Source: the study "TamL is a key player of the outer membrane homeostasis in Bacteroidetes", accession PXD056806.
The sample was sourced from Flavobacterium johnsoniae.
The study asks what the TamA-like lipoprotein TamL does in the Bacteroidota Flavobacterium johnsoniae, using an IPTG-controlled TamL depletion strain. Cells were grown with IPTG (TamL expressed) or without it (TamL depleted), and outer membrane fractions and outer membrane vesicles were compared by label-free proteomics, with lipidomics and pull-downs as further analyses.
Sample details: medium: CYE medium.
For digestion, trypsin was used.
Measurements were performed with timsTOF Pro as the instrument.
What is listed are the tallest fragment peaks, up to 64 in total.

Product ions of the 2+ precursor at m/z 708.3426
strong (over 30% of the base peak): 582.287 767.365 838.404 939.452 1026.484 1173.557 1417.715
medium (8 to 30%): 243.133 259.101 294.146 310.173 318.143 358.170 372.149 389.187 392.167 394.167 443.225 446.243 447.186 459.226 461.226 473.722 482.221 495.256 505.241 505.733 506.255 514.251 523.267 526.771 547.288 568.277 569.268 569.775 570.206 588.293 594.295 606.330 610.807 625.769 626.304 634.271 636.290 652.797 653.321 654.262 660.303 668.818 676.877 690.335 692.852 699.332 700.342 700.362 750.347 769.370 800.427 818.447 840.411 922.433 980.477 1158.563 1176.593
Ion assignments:
m/z 243.133: b2
m/z 310.173: y2
m/z 358.170: internal TANA
m/z 459.226: b4-H2O
m/z 461.226: y9-H2O²⁺
m/z 495.256: y4
m/z 582.287: y5
m/z 636.290: y6-NH3
m/z 653.321: y6
m/z 699.332: prec-H2O²⁺
m/z 750.347: y7-NH3
m/z 767.365: y7
m/z 838.404: y8
m/z 922.433: y9-NH3
m/z 939.452: y9
m/z 1026.484: y10
m/z 1173.557: y11
Peptide: IEFSTANASGQYK 99%
Chemical formula: C62H94N16O22 | Calculated monoisotopic mass: 1414.6729 Da | Bond coverage: 9 of 12 | Protein: TonB-linked outer membrane protein, SusC/RagA family (SAMN05444388_103166, A0A1M5KPX7) | Protein positions: 932-944 | Observed mass: 1414.671 Da | Order not shown by the fragments: I1-E2, G10-Q11, Y12-K13